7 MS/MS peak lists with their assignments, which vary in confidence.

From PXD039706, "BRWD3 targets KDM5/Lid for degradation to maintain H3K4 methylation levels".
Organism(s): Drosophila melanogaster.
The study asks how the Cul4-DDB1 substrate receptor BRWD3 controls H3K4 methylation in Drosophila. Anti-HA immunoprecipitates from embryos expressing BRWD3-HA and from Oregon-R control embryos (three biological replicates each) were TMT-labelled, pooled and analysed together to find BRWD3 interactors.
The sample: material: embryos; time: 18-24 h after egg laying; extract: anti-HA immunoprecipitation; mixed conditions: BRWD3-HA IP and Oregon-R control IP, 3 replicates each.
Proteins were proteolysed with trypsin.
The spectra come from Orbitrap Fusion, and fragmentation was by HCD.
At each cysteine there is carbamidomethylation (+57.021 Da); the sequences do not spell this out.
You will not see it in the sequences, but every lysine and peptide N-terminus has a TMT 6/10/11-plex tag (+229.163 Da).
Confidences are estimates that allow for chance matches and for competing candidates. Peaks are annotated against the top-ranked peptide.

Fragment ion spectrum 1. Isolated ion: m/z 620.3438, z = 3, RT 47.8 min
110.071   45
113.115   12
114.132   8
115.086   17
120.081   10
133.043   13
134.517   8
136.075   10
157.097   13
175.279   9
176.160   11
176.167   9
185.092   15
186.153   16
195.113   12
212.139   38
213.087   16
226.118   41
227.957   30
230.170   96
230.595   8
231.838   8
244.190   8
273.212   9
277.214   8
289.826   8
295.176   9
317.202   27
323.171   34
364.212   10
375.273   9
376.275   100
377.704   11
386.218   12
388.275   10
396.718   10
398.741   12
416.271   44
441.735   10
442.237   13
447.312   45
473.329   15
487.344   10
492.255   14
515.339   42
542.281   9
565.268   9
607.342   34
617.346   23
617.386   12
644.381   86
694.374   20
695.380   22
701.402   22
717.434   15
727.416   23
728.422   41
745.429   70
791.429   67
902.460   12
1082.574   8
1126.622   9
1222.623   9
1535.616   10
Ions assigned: immonium C(cam) = 133.043; internal PS-CO = 157.097; internal PS = 185.092; internal PP = 195.113; internal PQ = 226.118; tag ion = 230.170; b1 = 317.202; internal PPQ = 323.171; y1 = 376.275; a2 = 388.275; b2 = 416.271; y2 = 447.312; a3 = 487.344; b3 = 515.339; y3 = 607.342; b4 = 644.381; y4 = 694.374; y4 M+1 = 695.380; a5 = 717.434; b5-H2O = 727.416; b5-H2O M+1 = 728.422; b5 = 745.429; y5 = 791.429; y6-NH3 = 902.460
Peptide: SVVETPPQPSCAK picked at isotope +1
Match probability: 99%
Calculated monoisotopic mass: 1857.0072 Da
Intensity explained: 63%
Measured neutral mass: 1858.010 Da (M+1 peak)

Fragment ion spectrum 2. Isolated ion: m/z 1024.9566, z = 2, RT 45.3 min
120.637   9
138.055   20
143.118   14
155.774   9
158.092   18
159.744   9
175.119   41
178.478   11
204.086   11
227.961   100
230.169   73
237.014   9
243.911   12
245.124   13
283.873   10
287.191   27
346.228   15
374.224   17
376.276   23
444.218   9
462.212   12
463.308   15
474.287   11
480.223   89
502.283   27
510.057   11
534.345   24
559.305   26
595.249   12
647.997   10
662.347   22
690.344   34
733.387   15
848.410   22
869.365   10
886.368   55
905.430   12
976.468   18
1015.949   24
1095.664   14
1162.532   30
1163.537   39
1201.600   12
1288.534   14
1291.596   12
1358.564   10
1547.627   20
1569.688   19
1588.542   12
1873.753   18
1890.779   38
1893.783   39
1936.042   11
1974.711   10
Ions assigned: y1-NH3 = 158.092; y1 = 175.119; tag ion = 230.169; y2-NH3 = 245.124; b1 = 287.191; a2 = 346.228; b2 = 374.224; y4-H2O = 462.212; a3 = 474.287; y4 = 480.223; b3 = 502.283; b4 = 559.305; y5 = 595.249; a5 = 662.347; b5 = 690.344; b7 = 848.410; y7 = 886.368; b8 = 905.430; b9 = 976.468; precursor-NH3²⁺ = 1015.949; b11 = 1162.532; b11 M+1 = 1163.537; y13 = 1358.564
Peptide: GSQGMASGAADQYDMSSR picked at isotope +1
Match probability: 99%
Calculated monoisotopic mass: 2046.8938 Da
Intensity explained: 54%
Measured neutral mass: 2047.899 Da (M+1 peak)

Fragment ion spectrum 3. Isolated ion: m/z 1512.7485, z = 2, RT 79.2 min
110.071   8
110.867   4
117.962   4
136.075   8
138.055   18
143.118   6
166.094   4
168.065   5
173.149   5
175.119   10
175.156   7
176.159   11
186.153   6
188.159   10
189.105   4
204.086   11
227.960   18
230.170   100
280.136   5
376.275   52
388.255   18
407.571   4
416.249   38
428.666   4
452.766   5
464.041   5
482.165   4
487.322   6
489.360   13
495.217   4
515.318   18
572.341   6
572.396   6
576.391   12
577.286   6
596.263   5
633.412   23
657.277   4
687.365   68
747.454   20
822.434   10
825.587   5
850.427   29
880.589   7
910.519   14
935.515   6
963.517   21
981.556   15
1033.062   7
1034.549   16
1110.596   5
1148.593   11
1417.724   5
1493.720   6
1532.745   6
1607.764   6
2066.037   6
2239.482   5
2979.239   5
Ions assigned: immonium Y = 136.075; tag ion = 230.170; y1 = 376.275; a1 = 388.255; b1 = 416.249; a2 = 487.322; y2 = 489.360; b2 = 515.318; b3 = 572.341; y3 = 576.391; y4 = 633.412; b4 = 687.365; y5 = 747.454; a5 = 822.434; b5 = 850.427; y6 = 910.519; a6 = 935.515; b6 = 963.517; y7 = 981.556; b7 = 1034.549; y8 = 1110.596; b8 = 1148.593; y11 = 1417.724; y12 = 1532.745; b12 = 1607.764
Peptide: WVGDYLANSQEN[Deamidated]SGYEAYNGSIK
Match probability: 50%
Runners-up: WVGDYLANSQENSGYEAYNGSIK picked at isotope +1 (prob. 35%); another sequence or form (prob. 15%)
The extra dalton could be deamidation or an isotope peak.
Measured neutral mass: 3023.482 Da

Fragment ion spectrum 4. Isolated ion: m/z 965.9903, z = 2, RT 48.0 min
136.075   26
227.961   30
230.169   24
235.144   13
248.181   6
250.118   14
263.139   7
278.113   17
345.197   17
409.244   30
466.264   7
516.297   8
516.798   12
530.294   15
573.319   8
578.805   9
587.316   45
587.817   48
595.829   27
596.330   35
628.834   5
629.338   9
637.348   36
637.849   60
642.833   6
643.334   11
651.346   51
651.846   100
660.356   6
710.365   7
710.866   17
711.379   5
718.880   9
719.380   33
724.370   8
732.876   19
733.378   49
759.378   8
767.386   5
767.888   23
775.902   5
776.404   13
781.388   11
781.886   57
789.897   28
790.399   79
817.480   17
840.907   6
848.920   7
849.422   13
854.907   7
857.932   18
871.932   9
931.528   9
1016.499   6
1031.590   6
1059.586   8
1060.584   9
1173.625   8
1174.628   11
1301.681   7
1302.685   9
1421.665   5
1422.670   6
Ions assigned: immonium Y = 136.075; tag ion = 230.169; b1 = 345.197; b6-NH3²⁺ = 578.805; b6²⁺ = 587.316; b6²⁺ M+1 = 587.817; b7-NH3²⁺ = 642.833; b7-NH3²⁺ M+1 = 643.334; b7²⁺ = 651.346; b7²⁺ M+1 = 651.846; b8-NH3²⁺ = 724.370; b8²⁺ = 732.876; b8²⁺ M+1 = 733.378; b9-NH3²⁺ = 781.388; b9-NH3²⁺ M+1 = 781.886; b9²⁺ = 789.897; b9²⁺ M+1 = 790.399; b3 = 817.480; b4 = 931.528; a5 = 1031.590; b5 = 1059.586; b5 M+1 = 1060.584; b6 = 1173.625; b6 M+1 = 1174.628; b7 = 1301.681; b7 M+1 = 1302.685
Peptide: DKDNQNQYNYVA picked at isotope +1
Match probability: 98%
Calculated monoisotopic mass: 1928.9634 Da
Intensity explained: 55%
Measured neutral mass: 1929.966 Da (M+1 peak)

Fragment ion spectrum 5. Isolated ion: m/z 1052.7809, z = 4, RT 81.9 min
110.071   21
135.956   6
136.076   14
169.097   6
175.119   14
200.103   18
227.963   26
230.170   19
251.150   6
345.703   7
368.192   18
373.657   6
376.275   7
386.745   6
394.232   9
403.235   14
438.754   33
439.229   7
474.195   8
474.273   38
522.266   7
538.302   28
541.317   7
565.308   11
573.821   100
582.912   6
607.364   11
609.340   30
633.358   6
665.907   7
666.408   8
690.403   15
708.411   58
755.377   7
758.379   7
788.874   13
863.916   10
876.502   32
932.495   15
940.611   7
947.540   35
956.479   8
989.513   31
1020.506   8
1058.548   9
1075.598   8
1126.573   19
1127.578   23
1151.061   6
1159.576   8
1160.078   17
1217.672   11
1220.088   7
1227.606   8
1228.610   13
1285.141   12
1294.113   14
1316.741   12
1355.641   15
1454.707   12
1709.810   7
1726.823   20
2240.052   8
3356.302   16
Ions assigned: immonium H = 110.071; immonium Y = 136.076; y1 = 175.119; tag ion = 230.170; internal PAAQ = 368.192; internal PAAQA = 439.229; b3 = 607.364; b4-H2O = 690.403; b4 = 708.411; y16²⁺ = 863.916; b6 = 876.502; y8 = 932.495; b7 = 947.540; y9 = 989.513; b8 = 1075.598; y10 = 1126.573; y10 M+1 = 1127.578; b10 = 1217.672; b11 = 1316.741; y12 = 1355.641; y13 = 1454.707; y16-NH3 = 1709.810; y16 = 1726.823
Peptide: YLTTPAAQAAVYAASSASSQQAISNAVNDHGPNNFATIR picked at isotope +1
Match probability: 75%
Runners-up: YLTTPAAQAAVYAASSASSQQ[Deamidated]AISNAVNDHGPNNFATIR (prob. 10%); another sequence or form (prob. 15%)
The extra dalton could be deamidation or an isotope peak.
Measured neutral mass: 4207.094 Da (M+1 peak)

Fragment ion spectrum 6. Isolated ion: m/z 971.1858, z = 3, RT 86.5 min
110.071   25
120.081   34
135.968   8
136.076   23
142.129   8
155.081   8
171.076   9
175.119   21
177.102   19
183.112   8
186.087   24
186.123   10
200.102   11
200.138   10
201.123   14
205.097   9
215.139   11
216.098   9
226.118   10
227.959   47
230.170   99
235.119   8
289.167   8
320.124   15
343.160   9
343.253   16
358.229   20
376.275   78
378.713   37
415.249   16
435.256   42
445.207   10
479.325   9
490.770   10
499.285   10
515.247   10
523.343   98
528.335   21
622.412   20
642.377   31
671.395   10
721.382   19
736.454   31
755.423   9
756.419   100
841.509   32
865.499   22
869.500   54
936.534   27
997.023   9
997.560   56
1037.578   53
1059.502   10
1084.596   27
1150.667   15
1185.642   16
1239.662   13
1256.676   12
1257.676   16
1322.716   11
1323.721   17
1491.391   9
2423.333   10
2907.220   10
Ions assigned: immonium F = 120.081; internal GF-CO = 177.102; internal QG = 186.087; internal AQ = 200.102; internal GF = 205.097; internal IT = 215.139; internal QS = 216.098; tag ion = 230.170; internal FGD = 320.124; internal ENV = 343.160; b1 = 358.229; y1 = 376.275; b2 = 415.249; y2 = 523.343; b3 = 528.335; y3 = 622.412; b4 = 642.377; y4 = 736.454; b5 = 756.419; a6 = 841.509; y5 = 865.499; b6 = 869.500; y6 = 936.534; b7 = 997.560; y7 = 1037.578; b8 = 1084.596; y8 = 1150.667; b9 = 1185.642; b10-NH3 = 1239.662; b10 = 1256.676; b10 M+1 = 1257.676; y10 = 1322.716; y10 M+1 = 1323.721
Peptide: QGLNNLQSTAQGFGDITAENVFK picked at isotope +1
Match probability: 99%
Calculated monoisotopic mass: 2909.5289 Da
Intensity explained: 70%
Measured neutral mass: 2910.536 Da (M+1 peak)

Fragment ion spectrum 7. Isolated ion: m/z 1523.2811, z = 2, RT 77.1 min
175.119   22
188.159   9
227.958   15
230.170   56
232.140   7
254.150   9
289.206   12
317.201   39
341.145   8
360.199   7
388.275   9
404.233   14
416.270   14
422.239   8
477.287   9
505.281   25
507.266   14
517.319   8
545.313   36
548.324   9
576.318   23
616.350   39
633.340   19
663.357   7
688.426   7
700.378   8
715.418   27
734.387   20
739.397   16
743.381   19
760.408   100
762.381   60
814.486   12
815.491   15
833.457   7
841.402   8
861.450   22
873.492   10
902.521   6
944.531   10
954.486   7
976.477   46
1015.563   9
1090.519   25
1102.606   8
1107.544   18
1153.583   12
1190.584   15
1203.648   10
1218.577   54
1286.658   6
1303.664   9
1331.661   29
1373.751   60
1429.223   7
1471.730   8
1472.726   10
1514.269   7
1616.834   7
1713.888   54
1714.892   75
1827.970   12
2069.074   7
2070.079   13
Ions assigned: y1 = 175.119; tag ion = 230.170; y2 = 232.140; internal PGV = 254.150; a1 = 289.206; b1 = 317.201; internal PGAD = 341.145; y3 = 360.199; b2 = 404.233; a3 = 477.287; b3 = 505.281; y4 = 507.266; a4 = 548.324; b4 = 576.318; b5 = 633.340; y6 = 663.357; a6 = 734.387; y7-NH3 = 743.381; y7 = 760.408; b6 = 762.381; a7 = 833.457; b7 = 861.450; y8 = 873.492; y9 = 944.531; b8 = 976.477; y10 = 1015.563; b9 = 1090.519; y11 = 1102.606; a10 = 1190.584; y12 = 1203.648; b10 = 1218.577; a11 = 1303.664; b11 = 1331.661; y14 = 1373.751; precursor-NH3²⁺ = 1514.269; y17 = 1616.834; y18 = 1713.888; y18 M+1 = 1714.892; y21 = 2069.074; y21 M+1 = 2070.079
Peptide: SSTAGEVDNQLPGADGLTSAAIPGVFQGR picked at isotope +1
Match probability: 99%
Calculated monoisotopic mass: 3043.5413 Da
Intensity explained: 75%
Measured neutral mass: 3044.548 Da (M+1 peak)